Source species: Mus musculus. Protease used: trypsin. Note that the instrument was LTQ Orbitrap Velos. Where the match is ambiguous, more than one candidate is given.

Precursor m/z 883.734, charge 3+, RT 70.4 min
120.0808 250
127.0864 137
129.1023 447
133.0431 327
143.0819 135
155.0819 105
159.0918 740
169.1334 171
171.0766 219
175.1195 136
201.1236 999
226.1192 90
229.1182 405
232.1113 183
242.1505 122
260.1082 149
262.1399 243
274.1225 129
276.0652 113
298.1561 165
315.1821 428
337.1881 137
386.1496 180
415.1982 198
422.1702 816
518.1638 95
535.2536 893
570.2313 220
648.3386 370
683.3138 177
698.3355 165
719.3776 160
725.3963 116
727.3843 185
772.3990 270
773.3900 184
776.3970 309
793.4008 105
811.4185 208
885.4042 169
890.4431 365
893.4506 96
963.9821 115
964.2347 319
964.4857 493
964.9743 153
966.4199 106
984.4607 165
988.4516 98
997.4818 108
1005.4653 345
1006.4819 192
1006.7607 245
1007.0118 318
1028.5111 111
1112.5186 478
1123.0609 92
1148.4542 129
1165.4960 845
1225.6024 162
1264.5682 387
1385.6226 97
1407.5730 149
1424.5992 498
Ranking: {"DIWKPSPC[Carbamidomethyl]QIC[Carbamidomethyl]VC[Carbamidomethyl]DNGAILC[Carbamidomethyl]DK": "99%"}
Theoretical neutral mass: 2648.1855 Da; Source protein: Collagen alpha-2(V) chain (Col5a2, Q3U962); Location: 51-72
Fragment ions:
129.1023,y1-H2O
133.0431,imm(C(cam))
159.0918,imm(W)
201.1236,a2
229.1182,b2
232.1113,int. C[Carbamidomethyl]V-CO
242.1505,int. QI
260.1082,int. C[Carbamidomethyl]V
262.1399,y2
274.1225,int. IC[Carbamidomethyl]
276.0652,int. C[Carbamidomethyl]D
315.1821,int. WK
386.1496,int. PC[Carbamidomethyl]Q
415.1982,b3
422.1702,y3
535.2536,y4
570.2313,int. PSPC[Carbamidomethyl]Q
648.3386,y5
683.3138,int. PSPC[Carbamidomethyl]QI
719.3776,y6
727.3843,b6
776.3970,y7
890.4431,y8
984.4607,b8
1005.4653,y9
1112.5186,b9
1165.4960,y10
1225.6024,b10
1264.5682,y11
1385.6226,b11
1407.5730,y12-NH3
1424.5992,y12